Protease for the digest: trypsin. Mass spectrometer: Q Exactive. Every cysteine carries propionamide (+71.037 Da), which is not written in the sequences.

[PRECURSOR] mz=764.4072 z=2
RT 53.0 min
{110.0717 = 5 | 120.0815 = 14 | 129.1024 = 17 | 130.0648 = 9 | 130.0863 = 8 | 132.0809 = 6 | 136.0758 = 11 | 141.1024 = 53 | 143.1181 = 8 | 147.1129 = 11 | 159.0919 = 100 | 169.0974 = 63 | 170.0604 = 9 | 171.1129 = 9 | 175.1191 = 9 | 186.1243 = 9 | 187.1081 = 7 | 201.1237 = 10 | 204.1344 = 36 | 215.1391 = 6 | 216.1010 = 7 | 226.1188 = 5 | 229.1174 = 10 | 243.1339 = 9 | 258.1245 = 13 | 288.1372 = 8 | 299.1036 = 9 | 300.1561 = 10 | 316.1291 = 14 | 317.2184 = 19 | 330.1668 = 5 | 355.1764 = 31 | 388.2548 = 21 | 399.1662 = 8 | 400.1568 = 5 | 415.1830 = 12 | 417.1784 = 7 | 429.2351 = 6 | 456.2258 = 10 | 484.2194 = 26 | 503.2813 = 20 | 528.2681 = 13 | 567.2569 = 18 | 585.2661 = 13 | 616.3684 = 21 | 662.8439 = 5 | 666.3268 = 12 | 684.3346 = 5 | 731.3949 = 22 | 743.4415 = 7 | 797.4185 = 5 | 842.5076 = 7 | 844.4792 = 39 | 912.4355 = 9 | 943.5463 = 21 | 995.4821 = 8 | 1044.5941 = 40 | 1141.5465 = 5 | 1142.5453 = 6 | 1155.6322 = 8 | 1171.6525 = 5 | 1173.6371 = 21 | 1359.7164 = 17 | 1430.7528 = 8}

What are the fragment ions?
mz,ion
147.1129,y1 +K
204.1344,y2 +G
317.2184,y3 +L
388.2548,y4 +A
503.2813,y5 +D
616.3684,y6 +I
731.3949,y7 +D
844.4792,y8 +L
943.5463,y9 +V
1044.5941,y10 +T
1173.6371,y11 +E
1359.7164,y12 +W
1430.7528,y13 +A
169.0974,b2 +PA
355.1764,b3 +W
484.2194,b4 +E
585.2661,b5 +T
684.3346,b6 +V
797.4185,b7 +L
129.1024,y1-H2O
130.0863,y1-NH3
186.1243,y2-H2O
187.1081,y2-NH3
1155.6322,y11-H2O
567.2569,b5-H2O
666.3268,b6-H2O
141.1024,a2
456.2258,a4
143.1181,LG-CO internal
171.1129,LG internal
201.1237,TV internal
229.1174,LD internal
258.1245,AW internal
300.1561,IDA internal
316.1291,WE internal
330.1668,ETV internal
399.1662,WET-H2O internal
415.1830,DIDA internal
417.1784,WET internal
429.2351,TVLD internal
159.0919,immonium W

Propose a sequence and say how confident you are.
  PAWETVLDIDALGK (prob. 99%)